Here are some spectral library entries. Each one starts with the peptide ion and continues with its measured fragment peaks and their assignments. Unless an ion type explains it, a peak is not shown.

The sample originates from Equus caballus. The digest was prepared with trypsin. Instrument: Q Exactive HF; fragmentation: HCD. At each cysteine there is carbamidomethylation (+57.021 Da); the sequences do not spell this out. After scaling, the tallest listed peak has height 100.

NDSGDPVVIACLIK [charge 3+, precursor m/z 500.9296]
230.077, 32 <b2+>
260.195, 21 <y2+>
471.148, 25 <b5-H2O+>
489.156, 53 <b5+>
533.311, 26 <y4+>
586.208, 29 <b6+>
604.349, 93 <y5+>
685.279, 35 <b7+>
717.433, 100 <y6+>
756.353, 14 <a8+>
784.350, 14 <b8+>
816.501, 97 <y7+>
Match probability: 99%

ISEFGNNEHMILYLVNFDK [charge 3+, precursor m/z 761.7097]
173.128, 75 <a2+>
183.113, 45 <b2-H2O+>
189.087, 18 <int SE-CO>
199.072, 17 <int SE-H2O>
201.123, 64 <b2+>
217.082, 30 <int SE>
262.142, 44 <y2+>
277.155, 9 <int LY>
312.156, 48 <b3-H2O+>
330.164, 13 <b3+>
364.150, 9 <int SEF>
377.146, 9 <int NFD>
409.208, 46 <y3+>
506.222, 21 <y4-NH3+>
523.251, 100 <y4+>
622.320, 65 <y5+>
696.870, 15 <y11++>
735.403, 55 <y6+>
818.412, 9 <y13++>
875.443, 13 <y14++>
895.436, 11 <y15-NH3++>
898.472, 58 <y7+>
903.948, 58 <y15++>
968.968, 18 <y16-NH3++>
977.481, 80 <y16++>
1011.553, 58 <y8+>
1033.001, 19 <y17-H2O++>
1042.008, 33 <y17++>
1077.013, 30 <y18-NH3++>
1085.524, 99 <y18++>
1124.636, 44 <y9+>
1159.483, 23 <b10+>
1255.682, 37 <y10+>
1272.569, 23 <b11+>
1392.737, 28 <y11+>
1521.775, 8 <y12+>
1548.704, 16 <b13+>
Match probability: 99%